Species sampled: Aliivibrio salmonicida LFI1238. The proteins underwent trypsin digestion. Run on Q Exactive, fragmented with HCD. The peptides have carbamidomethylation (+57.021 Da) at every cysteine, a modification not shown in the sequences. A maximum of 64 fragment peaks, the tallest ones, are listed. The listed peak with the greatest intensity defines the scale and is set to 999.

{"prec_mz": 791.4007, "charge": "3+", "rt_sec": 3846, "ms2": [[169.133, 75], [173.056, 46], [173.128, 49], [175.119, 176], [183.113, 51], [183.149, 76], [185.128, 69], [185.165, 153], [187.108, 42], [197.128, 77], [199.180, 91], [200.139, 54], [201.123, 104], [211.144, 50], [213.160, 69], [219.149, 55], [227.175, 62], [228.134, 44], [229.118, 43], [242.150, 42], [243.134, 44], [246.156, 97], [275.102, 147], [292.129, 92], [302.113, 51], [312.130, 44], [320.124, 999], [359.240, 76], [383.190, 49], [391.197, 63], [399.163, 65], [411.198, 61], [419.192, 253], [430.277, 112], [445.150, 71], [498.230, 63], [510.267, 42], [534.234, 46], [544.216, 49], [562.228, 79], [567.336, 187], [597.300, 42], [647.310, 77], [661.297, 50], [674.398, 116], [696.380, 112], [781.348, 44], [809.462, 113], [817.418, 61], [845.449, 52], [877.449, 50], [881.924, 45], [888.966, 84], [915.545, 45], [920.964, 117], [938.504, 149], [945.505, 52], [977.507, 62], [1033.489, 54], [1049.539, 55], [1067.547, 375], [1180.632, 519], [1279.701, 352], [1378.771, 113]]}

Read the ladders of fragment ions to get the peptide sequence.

The precursor has m/z 791.4007 and charge 3+, which gives a neutral mass of 2371.180 Da.

Take water plus a proton (19.018) as the start and read the y series from the C-terminus:
y1 175.119: +156.101 = R
y2 246.156: +71.037 = A
y3 359.240: +113.084 = L/I
y4 430.277: +71.037 = A
y5 567.336: +137.059 = H
y6 696.380: +129.044 = E
y7 809.462: +113.082 = L/I
y8 938.504: +129.042 = E
y9 1067.547: +129.043 = E
y10 1180.632: +113.085 = L/I
y11 1279.701: +99.069 = V
y12 1378.771: +99.070 = V
Remainder from the last y ion to MH+: 993.42 = an unassigned stretch

b series, N-terminal residue first, counted from a proton (1.007):
b2 173.056: +172.049 = a gap that may be D + G (this step gives no order)
b3 320.124: +147.068 = F
b4 419.192: +99.068 = V

Across the two ladders, b 419.192 to the complement of y 1378.771: 575.23 = an unassigned stretch

Together the steps give <gap 172.049>FV<gap 575.23>VVLEELEHALAR, with each open stretch written as its mass. L is written for L/I.

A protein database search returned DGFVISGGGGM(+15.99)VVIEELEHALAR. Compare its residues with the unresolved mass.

DG weighs 172.048, for the gap of 172.049.
ISGGGGM(+15.99) weighs 575.237, for the gap of 575.23.
Its calculated mass is 2371.184 Da, and the precursor gives 2371.180.

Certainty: 0.99
Annotated peaks: b3 (320.124); y10 (1180.632); y9 (1067.547); y11 (1279.701); b4 (419.192); y5 (567.336); y1 (175.119); internal VI-CO (185.165); y8 (938.504); y18^2 (920.964); y12 (1378.771); y7 (809.462); y4 (430.277); y6 (696.380); internal IS (201.123); y2 (246.156); a3 (292.129); y18-CH4SO^2 (888.966); y3 (359.240); internal AL (185.128); internal VI (213.160); a4 (391.197); y19^2 (977.507); y9-H2O (1049.539); y19-CH4SO^2 (945.505); y17-CH4SO^2 (845.449); b3-H2O (302.113); internal IS-H2O (183.113); y17^2 (877.449); internal IS-CO (173.128); b2 (173.056); internal IE (243.134)